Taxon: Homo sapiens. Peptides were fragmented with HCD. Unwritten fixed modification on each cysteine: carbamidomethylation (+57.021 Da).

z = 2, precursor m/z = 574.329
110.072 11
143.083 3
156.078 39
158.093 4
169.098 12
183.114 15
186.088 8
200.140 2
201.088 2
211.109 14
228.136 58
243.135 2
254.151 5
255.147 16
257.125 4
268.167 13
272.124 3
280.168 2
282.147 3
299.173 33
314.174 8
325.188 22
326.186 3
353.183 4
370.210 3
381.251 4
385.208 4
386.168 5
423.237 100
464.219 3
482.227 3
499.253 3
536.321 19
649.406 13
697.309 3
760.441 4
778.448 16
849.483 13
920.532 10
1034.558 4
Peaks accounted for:
immonium H 110.072
internal AA 143.083
y1 156.078
internal NA-CO 158.093
internal PA 169.098
internal NA 186.088
a2 200.140
internal AE 201.088
b2-NH3 211.109
b2 228.136
internal EL 243.135
y2 255.147
internal NAA 257.125
internal PAV 268.167
internal AAE 272.124
b3-NH3 282.147
b3 299.173
internal AEL 314.174
y3 326.186
b4-NH3 353.183
b4 370.210
internal LPAV 381.251
internal AAEL 385.208
internal NAAE 386.168
y4 423.237
b5-NH3 482.227
b5 499.253
y5 536.321
y6 649.406
y7-H2O 760.441
y7 778.448
y8 849.483
y9 920.532
y10 1034.558
First choice: LNAAELLPAVH (99%)
Modified residues: none | Molecular formula: C52H86N14O15 | Matched intensity: 90% | Bond coverage: 10 of 10 | Protein: Sister chromatid cohesion protein DCC1 (DSCC1, Q9BVC3) | Position in protein: 17-27 | Neutral mass: 1146.643 Da | Residues the ladder does not order: none